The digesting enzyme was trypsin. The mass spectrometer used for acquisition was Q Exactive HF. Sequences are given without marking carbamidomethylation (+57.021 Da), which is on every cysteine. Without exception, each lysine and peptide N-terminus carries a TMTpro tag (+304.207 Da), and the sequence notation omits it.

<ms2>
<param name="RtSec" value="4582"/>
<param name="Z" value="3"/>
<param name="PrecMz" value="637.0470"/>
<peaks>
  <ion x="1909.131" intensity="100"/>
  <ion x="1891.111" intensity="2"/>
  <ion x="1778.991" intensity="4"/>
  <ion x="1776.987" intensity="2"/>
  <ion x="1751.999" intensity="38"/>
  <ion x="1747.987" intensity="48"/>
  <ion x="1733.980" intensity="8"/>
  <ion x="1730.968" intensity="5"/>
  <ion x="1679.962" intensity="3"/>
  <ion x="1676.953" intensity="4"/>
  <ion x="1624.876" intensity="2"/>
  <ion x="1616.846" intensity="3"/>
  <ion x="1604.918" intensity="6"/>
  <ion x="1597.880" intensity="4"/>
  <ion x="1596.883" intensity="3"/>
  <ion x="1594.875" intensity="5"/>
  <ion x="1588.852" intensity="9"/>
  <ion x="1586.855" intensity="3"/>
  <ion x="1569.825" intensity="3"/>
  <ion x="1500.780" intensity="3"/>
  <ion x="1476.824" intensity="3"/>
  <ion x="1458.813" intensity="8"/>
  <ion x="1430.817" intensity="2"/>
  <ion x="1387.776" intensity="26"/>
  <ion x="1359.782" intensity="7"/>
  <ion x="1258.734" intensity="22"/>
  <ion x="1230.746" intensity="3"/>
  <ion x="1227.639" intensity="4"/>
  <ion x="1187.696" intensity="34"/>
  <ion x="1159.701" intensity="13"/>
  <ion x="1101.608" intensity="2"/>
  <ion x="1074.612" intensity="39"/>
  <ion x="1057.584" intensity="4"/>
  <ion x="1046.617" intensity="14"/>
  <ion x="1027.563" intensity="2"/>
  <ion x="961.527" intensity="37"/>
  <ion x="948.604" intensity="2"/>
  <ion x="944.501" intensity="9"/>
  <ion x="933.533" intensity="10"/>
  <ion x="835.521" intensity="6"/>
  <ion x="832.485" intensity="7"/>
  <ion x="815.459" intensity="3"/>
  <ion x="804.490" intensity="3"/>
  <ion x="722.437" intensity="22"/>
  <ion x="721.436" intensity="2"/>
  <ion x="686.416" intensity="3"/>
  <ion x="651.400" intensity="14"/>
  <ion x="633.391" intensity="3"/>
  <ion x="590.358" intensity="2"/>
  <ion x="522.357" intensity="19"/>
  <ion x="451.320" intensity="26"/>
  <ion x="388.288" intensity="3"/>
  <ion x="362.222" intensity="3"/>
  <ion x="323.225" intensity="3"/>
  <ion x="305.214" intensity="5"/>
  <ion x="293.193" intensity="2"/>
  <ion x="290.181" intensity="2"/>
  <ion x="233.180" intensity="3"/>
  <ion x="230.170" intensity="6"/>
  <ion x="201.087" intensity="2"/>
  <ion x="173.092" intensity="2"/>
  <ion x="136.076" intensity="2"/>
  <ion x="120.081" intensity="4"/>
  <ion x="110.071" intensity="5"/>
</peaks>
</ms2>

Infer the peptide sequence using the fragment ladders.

At charge 3+, a precursor m/z of 637.0470 gives a neutral mass of 1908.119 Da.

y ladder, starting at 19.018 for water plus a proton, read from the C-terminus:
y1 451.320: +432.302 = K(+304.21)
y2 522.357: +71.037 = A
y3 651.400: +129.043 = E
y4 722.437: +71.037 = A
y5 835.521: +113.084 = L/I
y6 948.604: +113.083 = L/I
The last y ion falls 960.52 short of MH+, which corresponds to an unread stretch

b series, read from the N-terminus, beginning at a proton (1.007):
b2 590.358: +589.351 = maybe E + R, or V + W, after taking off the terminal +304.21; order not shown
b4 832.485: +242.127 = maybe E + L/I; order not shown
b5 961.527: +129.042 = E
b6 1074.612: +113.085 = L/I
b7 1187.696: +113.084 = L/I
b8 1258.734: +71.038 = A
b9 1387.776: +129.042 = E
b10 1458.813: +71.037 = A
What is left from the last b ion to MH+ less water: 432.30 = K(+304.21)

Sequence with mass gaps: {589.351}{242.127}ELLAEAK. Each L may be isoleucine.

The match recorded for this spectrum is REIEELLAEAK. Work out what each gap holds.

The gap of 589.351 is [TMTpro]-RE, calculated 589.351.
The gap of 242.127 is IE, calculated 242.127.
Total: 1908.118 Da calculated, 1908.119 Da from the precursor.

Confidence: 99%
Interpreted peaks:
- y1, 451.320
- y2, 522.357
- y3, 651.400
- y4, 722.437
- y5, 835.521
- y6, 948.604
- b2, 590.358
- b4, 832.485
- b5, 961.527
- b6, 1074.612
- b7, 1187.696
- b8, 1258.734
- b9, 1387.776
- b10, 1458.813
- y3-H2O, 633.391
- y10-H2O, 1430.817
- b3-NH3, 686.416
- b4-NH3, 815.459
- b5-NH3, 944.501
- b6-NH3, 1057.584
- a4, 804.490
- a5, 933.533
- a6, 1046.617
- a7, 1159.701
- a8, 1230.746
- a9, 1359.782
- precursor, 1909.131
- internal AE-CO, 173.092
- internal AE, 201.087
- whole tag, 305.214